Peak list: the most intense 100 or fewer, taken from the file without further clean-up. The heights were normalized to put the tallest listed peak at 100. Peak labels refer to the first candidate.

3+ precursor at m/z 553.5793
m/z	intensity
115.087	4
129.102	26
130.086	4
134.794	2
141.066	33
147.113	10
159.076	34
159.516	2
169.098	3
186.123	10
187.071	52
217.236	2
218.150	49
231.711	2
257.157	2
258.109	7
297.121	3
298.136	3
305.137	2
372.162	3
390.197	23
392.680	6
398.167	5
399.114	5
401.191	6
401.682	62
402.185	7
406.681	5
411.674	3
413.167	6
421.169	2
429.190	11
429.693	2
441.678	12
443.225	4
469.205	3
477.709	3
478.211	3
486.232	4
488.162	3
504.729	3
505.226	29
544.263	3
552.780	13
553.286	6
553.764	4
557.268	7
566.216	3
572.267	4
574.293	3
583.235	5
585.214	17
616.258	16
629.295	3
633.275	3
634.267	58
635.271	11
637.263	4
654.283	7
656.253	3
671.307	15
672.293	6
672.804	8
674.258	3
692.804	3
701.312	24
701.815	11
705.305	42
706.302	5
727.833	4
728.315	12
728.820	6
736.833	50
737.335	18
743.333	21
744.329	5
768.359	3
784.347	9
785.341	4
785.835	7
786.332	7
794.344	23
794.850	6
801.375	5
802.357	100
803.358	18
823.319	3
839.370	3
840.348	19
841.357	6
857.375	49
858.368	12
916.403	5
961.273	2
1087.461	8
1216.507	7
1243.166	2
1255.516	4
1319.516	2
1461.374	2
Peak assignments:
y1	147.11
y2	218.15
y4	390.20
y5	505.23
y6	634.27
y7	705.31
y8	802.36
y8++	401.68
y9	916.40
y11	1087.46
y12	1216.51
y13++	672.80
y14++	701.31
y15++	736.83
y16++	794.34
b2	187.07
b3	258.11
b5	443.23
b6	572.27
b7	629.30
b8	743.33
b9	857.38
b9++	429.19
y1-H2O	129.10
y1-NH3	130.09
y6-H2O	616.26
y8-H2O	784.35
y8-H2O++	392.68
y14-NH3++	692.80
y15-H2O++	727.83
y15-NH3++	728.32
y16-NH3++	785.84
b4-H2O	297.12
b9-H2O	839.37
b9-NH3	840.35
b10-NH3++	469.21
a2	159.08
int PA	169.10
int GK	186.12
int PAEN[+0.9840]	413.17
int PAEN[+0.9840]GD	585.21
y8++ iso1	402.19
b9++ iso1	429.69
y6 iso1	635.27
y14++ iso1	701.82
y7 iso1	706.30
y15-NH3++ iso1	728.82
y15++ iso1	737.34
y16-NH3++ iso1	786.33
y16++ iso1	794.85
y8 iso1	803.36
b9-NH3 iso1	841.36
Best hit: ADAGKEGNNPAEN[+0.9840]GDAK - very strong
Mods: deamidation on N13 | Monoisotopic mass: 1657.7180 Da | Precursor error: -1.1 ppm | Explained intensity: 79% | Residues the ladder does not order: G14-D15

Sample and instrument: Derived from Homo sapiens. The sample was digested using trypsin. Fragmentation technique: HCD.